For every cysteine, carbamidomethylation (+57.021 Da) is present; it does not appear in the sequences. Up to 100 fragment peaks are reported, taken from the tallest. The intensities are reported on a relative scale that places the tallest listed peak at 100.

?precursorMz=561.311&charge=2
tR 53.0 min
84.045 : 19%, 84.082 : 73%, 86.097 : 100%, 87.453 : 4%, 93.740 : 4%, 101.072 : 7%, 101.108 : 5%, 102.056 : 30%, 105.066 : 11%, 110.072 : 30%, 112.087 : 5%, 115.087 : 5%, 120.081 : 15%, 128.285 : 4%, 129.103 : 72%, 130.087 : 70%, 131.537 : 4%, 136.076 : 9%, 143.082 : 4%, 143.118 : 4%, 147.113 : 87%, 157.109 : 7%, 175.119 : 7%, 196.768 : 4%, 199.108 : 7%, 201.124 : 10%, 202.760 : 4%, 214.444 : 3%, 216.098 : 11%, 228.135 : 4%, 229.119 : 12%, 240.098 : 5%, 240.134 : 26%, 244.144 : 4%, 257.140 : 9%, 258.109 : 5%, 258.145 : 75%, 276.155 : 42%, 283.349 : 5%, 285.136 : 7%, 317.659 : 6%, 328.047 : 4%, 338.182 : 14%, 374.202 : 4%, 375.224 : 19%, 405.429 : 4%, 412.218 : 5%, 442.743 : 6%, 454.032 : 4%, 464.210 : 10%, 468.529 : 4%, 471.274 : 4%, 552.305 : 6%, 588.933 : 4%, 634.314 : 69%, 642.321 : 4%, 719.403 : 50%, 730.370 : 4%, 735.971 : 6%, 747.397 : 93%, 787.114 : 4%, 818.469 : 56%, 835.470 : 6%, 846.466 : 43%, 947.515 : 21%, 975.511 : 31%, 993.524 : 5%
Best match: RFCLGIVEK
Estimated confidence: 98%
Other possibilities: nothing close
Mods: only the fixed ones; Share of listed intensity explained: 79%; Bond coverage: 5 of 8; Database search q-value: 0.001; Protein's organism: Dicentrarchus labrax; Observed mass: 1120.607 Da; Stretches of unproven order: R1-C3, L4-G5
Fragment ions: y1+ +K 147.113, y2+ +E 276.155, y3+ +V 375.224, b3+ +RFC 464.210, b5+ +LG 634.314, b5++ 317.659, b6+ +I 747.397, b6++ 374.202, b7+ +V 846.466, b8+ +E 975.511, y1-H2O+ 129.103, y1-NH3+ 130.087, y2-H2O+ 258.145, b6-NH3+ 730.370, a6+ 719.403, a7+ 818.469, a8+ 947.515, parent-H2O++ 552.305, int(VE-CO) 201.124, int(VE) 229.119, imm. E-H2O 84.045, imm. K-NH3 84.082, imm. L/I 86.097, imm. K 101.108, imm. E 102.056, imm. R-NH3 112.087, imm. F 120.081

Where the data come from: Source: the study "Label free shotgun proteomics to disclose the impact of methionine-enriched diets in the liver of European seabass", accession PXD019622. The sample is from Dicentrarchus labrax. Recorded for this sample: material: liver; time: 85 days of feeding. Protease for the digest: trypsin. The experiment used Q Exactive as its mass spectrometer.